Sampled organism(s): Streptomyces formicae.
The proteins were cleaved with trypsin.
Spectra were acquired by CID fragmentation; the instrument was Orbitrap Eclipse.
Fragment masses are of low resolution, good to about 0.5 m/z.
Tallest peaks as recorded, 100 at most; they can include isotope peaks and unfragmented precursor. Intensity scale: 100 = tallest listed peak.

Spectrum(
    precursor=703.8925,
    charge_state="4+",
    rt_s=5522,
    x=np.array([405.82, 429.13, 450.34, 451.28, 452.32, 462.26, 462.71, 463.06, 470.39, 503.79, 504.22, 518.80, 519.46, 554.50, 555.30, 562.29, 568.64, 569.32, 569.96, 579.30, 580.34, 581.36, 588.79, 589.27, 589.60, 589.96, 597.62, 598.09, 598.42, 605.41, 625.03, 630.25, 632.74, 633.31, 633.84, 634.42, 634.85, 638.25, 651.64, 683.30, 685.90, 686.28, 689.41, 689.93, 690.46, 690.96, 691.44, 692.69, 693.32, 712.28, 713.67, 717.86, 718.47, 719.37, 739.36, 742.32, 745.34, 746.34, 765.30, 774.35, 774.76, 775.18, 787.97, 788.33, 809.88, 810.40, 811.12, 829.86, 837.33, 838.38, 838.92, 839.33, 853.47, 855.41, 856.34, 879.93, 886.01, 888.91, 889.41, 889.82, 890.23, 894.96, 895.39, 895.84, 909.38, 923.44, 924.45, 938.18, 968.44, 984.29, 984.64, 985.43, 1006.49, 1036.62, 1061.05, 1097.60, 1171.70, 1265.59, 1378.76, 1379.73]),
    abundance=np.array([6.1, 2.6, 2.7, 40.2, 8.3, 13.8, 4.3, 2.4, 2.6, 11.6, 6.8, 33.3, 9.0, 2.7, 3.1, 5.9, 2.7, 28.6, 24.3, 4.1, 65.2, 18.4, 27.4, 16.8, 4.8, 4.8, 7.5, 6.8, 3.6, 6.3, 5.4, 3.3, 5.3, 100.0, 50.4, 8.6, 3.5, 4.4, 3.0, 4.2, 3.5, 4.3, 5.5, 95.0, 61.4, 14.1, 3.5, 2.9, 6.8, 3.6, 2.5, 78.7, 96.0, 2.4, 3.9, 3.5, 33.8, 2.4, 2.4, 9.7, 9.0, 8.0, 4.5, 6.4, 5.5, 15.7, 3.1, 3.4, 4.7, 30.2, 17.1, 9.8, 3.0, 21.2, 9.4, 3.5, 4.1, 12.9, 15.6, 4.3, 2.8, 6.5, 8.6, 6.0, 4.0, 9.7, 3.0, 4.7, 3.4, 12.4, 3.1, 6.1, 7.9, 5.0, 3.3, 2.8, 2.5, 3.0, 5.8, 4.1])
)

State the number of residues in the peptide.
21 amino acid residues.

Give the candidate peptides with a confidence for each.
(+304.21)-AYAEALITGALPETTPTDIEK(+304.21)
Probability: 0.99

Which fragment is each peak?
| m/z | ion |
|---|---|
| 633.31 | b10++ |
| 689.93 | b11++ |
| 717.86 | y10++ |
| 580.34 | y2+ |
| 451.28 | y1+ |
| 518.80 | b7++ |
| 838.38 | y13++ |
| 569.32 | b8++ |
| 581.36 | y2+ M+1 |
| 810.40 | b5+ |
| 889.41 | y14++ |
| 462.26 | b6++ |
| 503.79 | y6++ |
| 923.44 | b6+ |
| 774.35 | y11++ |
| 452.32 | y1+ M+1 |
| 1006.49 | y6+ |
| 693.32 | y3+ |
| 562.29 | y2-H2O+ |
| 1378.76 | b11+ |
| 1036.62 | b7+ |
| 1379.73 | b11+ M+1 |
| 909.38 | y5+ |
| 739.36 | b4+ |
| 1265.59 | b10+ |
| 924.45 | b6+ M+1 |